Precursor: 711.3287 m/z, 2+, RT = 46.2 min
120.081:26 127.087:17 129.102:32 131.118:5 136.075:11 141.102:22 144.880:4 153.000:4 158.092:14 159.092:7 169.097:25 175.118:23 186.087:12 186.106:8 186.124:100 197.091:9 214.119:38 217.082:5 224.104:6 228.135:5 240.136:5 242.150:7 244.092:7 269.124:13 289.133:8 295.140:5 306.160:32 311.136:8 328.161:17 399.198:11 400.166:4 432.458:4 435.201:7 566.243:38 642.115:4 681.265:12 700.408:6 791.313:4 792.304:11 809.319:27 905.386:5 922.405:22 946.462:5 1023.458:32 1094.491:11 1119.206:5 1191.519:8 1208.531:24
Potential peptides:
1. NVNATIQDMEMR: 99%
Mods: none | Calculated mass: 1420.6439 Da | Share of listed intensity explained: 68% | Bond coverage: 10 of 11
Fragment annotation: y1-NH3 (158.092); y1 (175.118); int NA (186.087); a2 (186.124); b2-NH3 (197.091); b2 (214.119); int IQ (242.150); int QD (244.092); y2-NH3 (289.133); y2 (306.160); b3-NH3 (311.136); b3 (328.161); b4 (399.198); y3 (435.201); y4 (566.243); y5 (681.265); y6-H2O (791.313); y6-NH3 (792.304); y6 (809.319); y7-NH3 (905.386); y7 (922.405); y8 (1023.458); y9 (1094.491); y10-NH3 (1191.519); y10 (1208.531)

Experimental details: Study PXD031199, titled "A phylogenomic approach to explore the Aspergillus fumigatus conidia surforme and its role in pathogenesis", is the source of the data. Enzyme used for proteolysis: trypsin. The spectra were recorded on Q Exactive HF.